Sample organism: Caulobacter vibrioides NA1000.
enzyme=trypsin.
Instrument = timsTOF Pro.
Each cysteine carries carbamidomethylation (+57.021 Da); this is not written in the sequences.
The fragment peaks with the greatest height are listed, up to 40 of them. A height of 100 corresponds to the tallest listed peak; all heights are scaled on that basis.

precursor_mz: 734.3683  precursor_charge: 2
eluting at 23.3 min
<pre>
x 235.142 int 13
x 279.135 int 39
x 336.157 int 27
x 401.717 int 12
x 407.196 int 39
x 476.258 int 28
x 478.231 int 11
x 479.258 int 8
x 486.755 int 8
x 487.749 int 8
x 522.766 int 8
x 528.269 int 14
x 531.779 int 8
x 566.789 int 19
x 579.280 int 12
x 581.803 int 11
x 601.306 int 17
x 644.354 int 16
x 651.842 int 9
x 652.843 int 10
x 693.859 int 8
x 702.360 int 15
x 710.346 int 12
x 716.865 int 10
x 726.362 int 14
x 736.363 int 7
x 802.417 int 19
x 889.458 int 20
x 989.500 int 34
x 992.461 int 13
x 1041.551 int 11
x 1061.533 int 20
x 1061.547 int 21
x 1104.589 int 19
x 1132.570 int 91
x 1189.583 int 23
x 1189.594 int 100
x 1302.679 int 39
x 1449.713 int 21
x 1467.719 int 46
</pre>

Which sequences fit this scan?
YVGRPASASTAAGLM[Oxidation]
Certainty: near certain, 99%

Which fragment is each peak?
a2 at 235.142, y2 at 279.135, y3 at 336.157, b8++ at 401.717, y4 at 407.196, b4 at 476.258, y5 at 478.231, b10-H2O++ at 486.755, b11-NH3++ at 522.766, b12++ at 566.789, y6 at 579.280, b6 at 644.354, b14++ at 651.842, y14++ at 652.843, b8 at 802.417, b9 at 889.458, y11 at 992.461, b11 at 1061.533, b12 at 1132.570, b13 at 1189.594, b14 at 1302.679, precursor at 1467.719

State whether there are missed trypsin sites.
Zero.

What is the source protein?
2-oxoglutarate dehydrogenase E1 component (sucA, A0A0H3C4B5), residues 957 to 971.